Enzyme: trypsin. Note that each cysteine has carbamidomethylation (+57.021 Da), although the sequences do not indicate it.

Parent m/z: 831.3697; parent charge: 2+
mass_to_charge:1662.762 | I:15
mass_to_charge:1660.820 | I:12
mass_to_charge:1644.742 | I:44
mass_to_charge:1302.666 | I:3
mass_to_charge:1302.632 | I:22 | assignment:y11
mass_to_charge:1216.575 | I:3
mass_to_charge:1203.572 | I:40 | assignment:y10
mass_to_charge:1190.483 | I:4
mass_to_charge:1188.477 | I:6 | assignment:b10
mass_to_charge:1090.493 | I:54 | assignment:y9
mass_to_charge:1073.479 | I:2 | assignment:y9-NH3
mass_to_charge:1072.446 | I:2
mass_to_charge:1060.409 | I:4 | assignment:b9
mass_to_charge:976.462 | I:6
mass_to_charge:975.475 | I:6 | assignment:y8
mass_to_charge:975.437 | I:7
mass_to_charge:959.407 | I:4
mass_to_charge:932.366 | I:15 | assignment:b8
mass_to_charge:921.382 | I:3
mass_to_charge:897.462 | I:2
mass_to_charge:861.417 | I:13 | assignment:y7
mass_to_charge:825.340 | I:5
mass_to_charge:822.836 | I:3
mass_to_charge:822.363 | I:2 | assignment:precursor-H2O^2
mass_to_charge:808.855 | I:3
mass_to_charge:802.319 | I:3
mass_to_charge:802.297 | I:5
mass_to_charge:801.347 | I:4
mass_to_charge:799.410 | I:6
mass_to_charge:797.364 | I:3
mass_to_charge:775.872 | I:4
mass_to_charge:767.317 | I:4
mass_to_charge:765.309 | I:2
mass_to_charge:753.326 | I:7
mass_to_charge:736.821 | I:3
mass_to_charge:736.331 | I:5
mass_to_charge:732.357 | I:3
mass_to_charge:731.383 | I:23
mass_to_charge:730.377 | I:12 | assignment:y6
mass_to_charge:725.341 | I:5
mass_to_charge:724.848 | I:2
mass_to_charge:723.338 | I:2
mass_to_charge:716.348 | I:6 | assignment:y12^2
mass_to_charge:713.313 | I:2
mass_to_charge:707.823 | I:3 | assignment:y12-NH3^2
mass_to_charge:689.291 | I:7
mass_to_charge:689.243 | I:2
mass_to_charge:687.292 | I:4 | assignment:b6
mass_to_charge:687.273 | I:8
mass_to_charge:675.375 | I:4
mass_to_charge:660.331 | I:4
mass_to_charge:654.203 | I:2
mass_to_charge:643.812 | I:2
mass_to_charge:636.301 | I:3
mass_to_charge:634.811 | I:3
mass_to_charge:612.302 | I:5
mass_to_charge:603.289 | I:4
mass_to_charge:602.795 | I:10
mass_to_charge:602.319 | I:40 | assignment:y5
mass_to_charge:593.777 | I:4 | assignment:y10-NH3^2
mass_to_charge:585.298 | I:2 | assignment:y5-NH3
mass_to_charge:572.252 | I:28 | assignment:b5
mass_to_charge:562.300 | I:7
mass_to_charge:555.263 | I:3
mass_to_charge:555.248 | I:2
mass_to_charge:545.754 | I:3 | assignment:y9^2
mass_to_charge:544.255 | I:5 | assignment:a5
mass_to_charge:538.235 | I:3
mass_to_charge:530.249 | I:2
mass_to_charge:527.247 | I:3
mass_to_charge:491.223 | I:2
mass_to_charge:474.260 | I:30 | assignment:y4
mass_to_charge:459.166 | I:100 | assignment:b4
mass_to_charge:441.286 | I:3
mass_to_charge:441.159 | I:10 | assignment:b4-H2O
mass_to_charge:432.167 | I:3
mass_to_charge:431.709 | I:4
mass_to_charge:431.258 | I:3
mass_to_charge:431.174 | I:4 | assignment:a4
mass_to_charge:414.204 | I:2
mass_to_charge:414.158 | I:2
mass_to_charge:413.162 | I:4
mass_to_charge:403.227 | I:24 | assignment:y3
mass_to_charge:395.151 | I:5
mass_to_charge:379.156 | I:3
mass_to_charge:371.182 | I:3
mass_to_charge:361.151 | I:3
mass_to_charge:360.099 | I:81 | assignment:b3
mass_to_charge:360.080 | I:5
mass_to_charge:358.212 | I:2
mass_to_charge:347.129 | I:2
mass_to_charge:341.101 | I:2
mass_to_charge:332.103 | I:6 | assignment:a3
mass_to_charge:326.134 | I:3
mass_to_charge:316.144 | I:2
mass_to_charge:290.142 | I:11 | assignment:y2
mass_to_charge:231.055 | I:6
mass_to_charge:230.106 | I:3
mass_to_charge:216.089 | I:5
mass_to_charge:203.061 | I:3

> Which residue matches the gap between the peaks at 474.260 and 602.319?
The observed gap, 128.059, agrees with the residue mass of glutamine (Q), 128.059.

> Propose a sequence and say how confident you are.
DDEVIDNMQQALDR
Chance of being right: 0.99

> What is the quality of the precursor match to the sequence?
Expected m/z 831.3754; deviation -6.9 ppm.